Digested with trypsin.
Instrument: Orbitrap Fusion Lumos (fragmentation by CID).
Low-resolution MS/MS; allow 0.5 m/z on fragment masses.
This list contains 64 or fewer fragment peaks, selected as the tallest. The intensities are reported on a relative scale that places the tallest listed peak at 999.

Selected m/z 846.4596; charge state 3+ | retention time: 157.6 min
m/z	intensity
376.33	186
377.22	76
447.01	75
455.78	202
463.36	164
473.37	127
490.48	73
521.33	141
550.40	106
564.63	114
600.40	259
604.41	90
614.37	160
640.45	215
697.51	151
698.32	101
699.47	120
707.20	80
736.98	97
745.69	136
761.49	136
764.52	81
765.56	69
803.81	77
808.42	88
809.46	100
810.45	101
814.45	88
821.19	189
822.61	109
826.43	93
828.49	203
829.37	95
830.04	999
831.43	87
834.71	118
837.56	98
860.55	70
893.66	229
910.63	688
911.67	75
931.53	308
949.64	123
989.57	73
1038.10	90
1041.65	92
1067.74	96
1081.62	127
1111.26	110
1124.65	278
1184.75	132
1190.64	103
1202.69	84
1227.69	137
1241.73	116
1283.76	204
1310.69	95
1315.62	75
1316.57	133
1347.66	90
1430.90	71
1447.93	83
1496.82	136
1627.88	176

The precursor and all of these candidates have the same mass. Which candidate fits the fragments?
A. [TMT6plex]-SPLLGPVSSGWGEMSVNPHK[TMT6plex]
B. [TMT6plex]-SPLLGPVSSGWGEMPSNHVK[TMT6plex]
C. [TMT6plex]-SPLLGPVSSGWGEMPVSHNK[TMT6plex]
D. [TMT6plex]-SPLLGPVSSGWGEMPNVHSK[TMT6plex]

D.

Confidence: very strong
Labelled peaks: y6 (910.63), b10 (1124.65), y3 (600.40), b7 (893.66), b4 (640.45), y6^2 (455.78), y1 (376.33), b14 (1627.88), y2 (463.36), y9^2 or y15^3 (614.37), b5 (697.51), y7^2 (521.33), y9 (1227.69), b13 (1496.82), b19^2 (1081.62), y16^2 (949.64), y4 (699.47), y19^2 (1111.26), b9 (1067.74), b11 (1310.69), y7 (1041.65), b18^2 (1038.10), y6 M+1 (911.67)